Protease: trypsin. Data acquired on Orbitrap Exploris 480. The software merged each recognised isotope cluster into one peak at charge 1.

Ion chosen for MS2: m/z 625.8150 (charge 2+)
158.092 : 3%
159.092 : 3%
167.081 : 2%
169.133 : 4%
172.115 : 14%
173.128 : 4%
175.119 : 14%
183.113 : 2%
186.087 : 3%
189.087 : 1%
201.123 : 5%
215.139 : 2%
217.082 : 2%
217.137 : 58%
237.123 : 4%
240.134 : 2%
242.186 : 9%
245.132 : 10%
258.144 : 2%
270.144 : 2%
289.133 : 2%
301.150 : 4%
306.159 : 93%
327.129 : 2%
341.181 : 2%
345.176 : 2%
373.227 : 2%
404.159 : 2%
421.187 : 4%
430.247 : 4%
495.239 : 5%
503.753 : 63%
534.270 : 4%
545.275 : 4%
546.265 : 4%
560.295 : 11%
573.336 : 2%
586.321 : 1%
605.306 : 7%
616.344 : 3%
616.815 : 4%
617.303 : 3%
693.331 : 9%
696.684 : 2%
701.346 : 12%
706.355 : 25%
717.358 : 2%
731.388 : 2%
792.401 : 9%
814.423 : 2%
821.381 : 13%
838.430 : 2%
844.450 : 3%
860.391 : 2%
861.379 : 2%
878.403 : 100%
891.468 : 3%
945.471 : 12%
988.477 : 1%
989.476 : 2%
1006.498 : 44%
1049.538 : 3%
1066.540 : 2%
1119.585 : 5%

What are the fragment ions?
175.119  y1
306.159  y2
421.187  y3
534.270  y4
605.306  y5
706.355  y6
821.381  y7
878.403  y8
1006.498  y9
503.753  y9^2+
1119.585  y10
560.295  y10^2+
245.132  b2
373.227  b3
430.247  b4
545.275  b5
717.358  b7
945.471  b9
158.092  y1-NH3
289.133  y2-NH3
404.159  y3-NH3
860.391  y8-H2O
861.379  y8-NH3
989.476  y9-NH3
495.239  y9-NH3^2+
217.137  a2
616.815  precursor-H2O^2+
617.303  precursor-NH3^2+
189.087  int. DT-CO
217.082  int. DT
242.186  int. LK
301.150  int. KGD

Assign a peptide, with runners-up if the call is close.
MLKGDTALDMR
Match probability: 0.99

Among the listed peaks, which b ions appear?
b2, b3, b4, b5, b7 and b9.

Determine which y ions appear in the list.
y1, y2, y3, y4, y5, y6, y7, y8, y9 and y10.

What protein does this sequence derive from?
DNA repair protein RAD50 (RAD50, Q92878), residues 1188 to 1198.

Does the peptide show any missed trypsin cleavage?
Uncut after K3; total 1.